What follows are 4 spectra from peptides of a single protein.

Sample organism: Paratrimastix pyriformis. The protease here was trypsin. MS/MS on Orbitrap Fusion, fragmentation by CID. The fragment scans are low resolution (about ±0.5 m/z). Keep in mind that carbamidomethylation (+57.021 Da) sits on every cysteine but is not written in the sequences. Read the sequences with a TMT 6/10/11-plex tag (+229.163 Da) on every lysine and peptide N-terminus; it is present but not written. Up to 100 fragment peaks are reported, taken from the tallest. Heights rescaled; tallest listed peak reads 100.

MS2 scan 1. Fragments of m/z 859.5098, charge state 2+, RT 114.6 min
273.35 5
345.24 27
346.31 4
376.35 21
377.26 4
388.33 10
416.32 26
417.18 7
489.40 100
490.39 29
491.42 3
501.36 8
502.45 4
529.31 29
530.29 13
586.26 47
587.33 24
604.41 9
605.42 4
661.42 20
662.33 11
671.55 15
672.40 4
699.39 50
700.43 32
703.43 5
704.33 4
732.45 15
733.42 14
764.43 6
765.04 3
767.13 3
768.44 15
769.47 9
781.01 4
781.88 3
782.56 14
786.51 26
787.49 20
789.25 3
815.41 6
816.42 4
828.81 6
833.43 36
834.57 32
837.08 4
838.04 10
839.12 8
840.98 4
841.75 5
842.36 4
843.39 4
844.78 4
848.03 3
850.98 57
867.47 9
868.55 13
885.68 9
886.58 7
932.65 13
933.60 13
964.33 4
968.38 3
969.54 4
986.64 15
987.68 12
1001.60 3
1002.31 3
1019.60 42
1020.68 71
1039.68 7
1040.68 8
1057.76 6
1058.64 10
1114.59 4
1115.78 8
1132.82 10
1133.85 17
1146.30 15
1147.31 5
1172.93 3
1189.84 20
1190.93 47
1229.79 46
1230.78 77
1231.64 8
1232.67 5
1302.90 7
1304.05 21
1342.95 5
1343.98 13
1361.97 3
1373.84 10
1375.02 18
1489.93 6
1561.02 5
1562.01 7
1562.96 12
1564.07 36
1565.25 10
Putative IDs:
  DALGISVTAGDLK, almost certain, 99%
Fragment matches: y2 = 489.40 | prec-H2O 2+ = 850.98 | b5 = 699.39 | b4 = 586.26 | b11 = 1229.79 | y8 = 1019.60 | y6 = 833.43 | b3 = 529.31 | y2 isotope = 490.39 | b1 = 345.24 | b6 = 786.51 | b2 = 416.32 | b4 isotope = 587.33 | y1 = 376.35 | y10 = 1189.84 | y4 = 661.42 | b6-H2O = 768.44 | b8 = 986.64 | a5 = 671.55 | y5 = 732.45 | y7 = 932.65 | b3 isotope = 530.29 | b8 isotope = 987.68 | y4 isotope = 662.33 | y9 = 1132.82 | y12 = 1373.84 | a2 = 388.33 | y3 = 604.41 | b7-H2O = 867.47 | b7 = 885.68 | b6-H2O isotope = 769.47 | a3 = 501.36 | y9-NH3 = 1115.78 | y11 = 1302.90 | b2 isotope = 417.18 | b9-H2O = 1039.68 | b9 = 1057.76 | b10 = 1114.59 | y1 isotope = 377.26 | y3 isotope = 605.42 | y8-H2O = 1001.60

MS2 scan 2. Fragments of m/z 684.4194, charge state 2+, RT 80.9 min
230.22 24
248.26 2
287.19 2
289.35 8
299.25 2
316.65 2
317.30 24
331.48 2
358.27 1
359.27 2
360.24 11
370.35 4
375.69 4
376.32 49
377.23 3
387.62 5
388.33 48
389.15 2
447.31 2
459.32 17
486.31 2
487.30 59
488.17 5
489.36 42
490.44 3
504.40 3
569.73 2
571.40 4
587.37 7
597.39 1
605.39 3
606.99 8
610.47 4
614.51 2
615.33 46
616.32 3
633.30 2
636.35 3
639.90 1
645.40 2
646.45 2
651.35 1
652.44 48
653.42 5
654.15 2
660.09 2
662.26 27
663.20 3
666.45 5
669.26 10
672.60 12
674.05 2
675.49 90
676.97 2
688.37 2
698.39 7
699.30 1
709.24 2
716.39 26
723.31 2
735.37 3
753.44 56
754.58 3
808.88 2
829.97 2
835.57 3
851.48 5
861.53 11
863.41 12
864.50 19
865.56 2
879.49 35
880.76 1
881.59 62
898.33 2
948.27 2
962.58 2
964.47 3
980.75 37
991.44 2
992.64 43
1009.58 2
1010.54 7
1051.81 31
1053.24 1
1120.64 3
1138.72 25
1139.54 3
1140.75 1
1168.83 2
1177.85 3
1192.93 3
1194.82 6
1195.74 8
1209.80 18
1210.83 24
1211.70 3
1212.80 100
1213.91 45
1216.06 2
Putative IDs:
  SAVQTYLK, almost certain, 99%
Fragment matches: prec-H2O 2+ = 675.49 | y5 = 881.59 | b3 = 487.30 | y4 = 753.44 | y1 = 376.32 | y3 = 652.44 | b2 = 388.33 | b4 = 615.33 | b7 = 992.64 | y2 = 489.36 | y6 = 980.75 | b6 = 879.49 | y7 = 1051.81 | b5 = 716.39 | b1 = 317.30 | y5-NH3 = 864.50 | a3 = 459.32 | y5-H2O = 863.41 | a2 = 360.24 | b6-H2O = 861.53 | a1 = 289.35 | a4 = 587.37 | b5-H2O = 698.39 | a6 = 851.48 | y3 isotope = 653.42 | b3 isotope = 488.17 | b2-H2O = 370.35 | b4 isotope = 616.32 | y2 isotope = 490.44 | y4 isotope = 754.58 | y1-NH3 = 359.27 | b2 isotope = 389.15 | y5-NH3 isotope = 865.56 | b5-H2O isotope = 699.30

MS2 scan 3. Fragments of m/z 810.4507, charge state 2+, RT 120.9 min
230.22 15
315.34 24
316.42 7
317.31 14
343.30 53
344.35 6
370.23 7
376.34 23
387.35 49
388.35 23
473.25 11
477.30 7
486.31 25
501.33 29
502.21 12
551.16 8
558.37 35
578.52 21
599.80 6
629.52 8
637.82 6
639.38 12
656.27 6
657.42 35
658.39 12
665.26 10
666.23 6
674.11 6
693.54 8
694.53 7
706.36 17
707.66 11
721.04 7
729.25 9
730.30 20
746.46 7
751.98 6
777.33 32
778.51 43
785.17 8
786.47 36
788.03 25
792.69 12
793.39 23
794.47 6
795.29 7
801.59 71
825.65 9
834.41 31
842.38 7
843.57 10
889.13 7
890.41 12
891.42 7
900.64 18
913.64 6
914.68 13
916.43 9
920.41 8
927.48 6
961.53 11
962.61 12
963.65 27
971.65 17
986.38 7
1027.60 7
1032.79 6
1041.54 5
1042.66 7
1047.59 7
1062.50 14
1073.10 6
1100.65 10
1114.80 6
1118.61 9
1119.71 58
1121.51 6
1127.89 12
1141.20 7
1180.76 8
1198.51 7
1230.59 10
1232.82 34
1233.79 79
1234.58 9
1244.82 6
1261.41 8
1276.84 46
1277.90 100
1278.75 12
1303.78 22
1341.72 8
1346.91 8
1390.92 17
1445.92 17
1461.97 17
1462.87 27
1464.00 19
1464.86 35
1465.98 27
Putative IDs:
  SALGVENAFDIVR, almost certain, 99%
Fragment matches: b10 = 1233.79 | prec-H2O 2+ = 801.59 | y10 = 1119.71 | y3 = 387.35 | b6 = 786.47 | b5 = 657.42 | b4 = 558.37 | y11 = 1232.82 | y7 = 834.41 | b3 = 501.33 | y8 = 963.65 | y12 = 1303.78 | b7 = 900.64 | b12 = 1445.92 | b8 = 971.65 | b1 = 317.31 | y9 = 1062.50 | b5 isotope = 658.39 | b5-H2O = 639.38 | a3 or y8-H2O 2+ = 473.25 | b9-H2O = 1100.65 | b9 = 1118.61 | a5 = 629.52 | b11 = 1346.91

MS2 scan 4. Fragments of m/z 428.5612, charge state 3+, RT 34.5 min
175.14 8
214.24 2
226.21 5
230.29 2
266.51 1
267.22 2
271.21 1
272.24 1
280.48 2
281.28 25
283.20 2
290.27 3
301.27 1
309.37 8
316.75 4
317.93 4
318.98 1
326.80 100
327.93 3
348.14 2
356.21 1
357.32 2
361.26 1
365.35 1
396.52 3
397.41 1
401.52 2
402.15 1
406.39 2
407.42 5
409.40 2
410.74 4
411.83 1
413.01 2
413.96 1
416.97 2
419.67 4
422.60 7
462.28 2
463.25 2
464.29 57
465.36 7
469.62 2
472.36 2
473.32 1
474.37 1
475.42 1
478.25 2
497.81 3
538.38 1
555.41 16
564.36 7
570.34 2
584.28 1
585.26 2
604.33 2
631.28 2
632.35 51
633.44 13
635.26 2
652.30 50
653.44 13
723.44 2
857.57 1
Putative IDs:
  AYPAPQHDR, almost certain, 99%
Fragment matches: y5 2+ = 326.80 | b2 = 464.29 | b4 = 632.35 | y5 = 652.30 | b3 2+ = 281.28 | b8 2+ or y4 = 555.41 | y5 isotope = 653.44 | b4 isotope = 633.44 | y1 = 175.14 | b2 isotope = 465.36 | y7 2+ = 410.74 | b4 2+ = 316.75 | b7 2+ = 497.81 | y2 = 290.27

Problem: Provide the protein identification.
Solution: Citrate lyase alpha chain (PAPYR_9652, A0ABQ8U7X2).

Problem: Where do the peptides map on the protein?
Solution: DALGISVTAGDLK (147-159), AYPAPQHDR (690-698), SALGVENAFDIVR (825-837), SAVQTYLK (941-948).

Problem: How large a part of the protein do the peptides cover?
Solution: They account for 43 of the protein's 1005 residues (4%).